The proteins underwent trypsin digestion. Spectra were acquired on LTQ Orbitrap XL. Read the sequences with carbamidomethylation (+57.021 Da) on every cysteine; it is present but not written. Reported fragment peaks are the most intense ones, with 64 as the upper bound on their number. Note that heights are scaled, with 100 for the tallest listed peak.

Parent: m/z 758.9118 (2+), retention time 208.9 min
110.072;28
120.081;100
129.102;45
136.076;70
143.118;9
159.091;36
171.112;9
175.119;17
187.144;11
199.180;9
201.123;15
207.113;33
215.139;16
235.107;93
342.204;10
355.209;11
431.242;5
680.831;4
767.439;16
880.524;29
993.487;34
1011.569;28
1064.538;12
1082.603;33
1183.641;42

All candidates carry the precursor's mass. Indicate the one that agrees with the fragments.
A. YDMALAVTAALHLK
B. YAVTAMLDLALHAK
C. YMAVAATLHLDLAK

Selected: B, YAVTAMLDLALHAK. Totals of matched b and y ions: 0 for A, 7 for B and 0 for C.

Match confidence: 99%
Interpreted peaks:
m/z 110.072: imm H
m/z 129.102: y1-H2O
m/z 136.076: imm Y
m/z 143.118: int. AV-CO
m/z 171.112: int. AV
m/z 201.123: y2-NH3
m/z 207.113: a2
m/z 235.107: b2
m/z 342.204: int. LDL
m/z 355.209: y3
m/z 767.439: y7
m/z 880.524: y8
m/z 1011.569: y9
m/z 1082.603: y10
m/z 1183.641: y11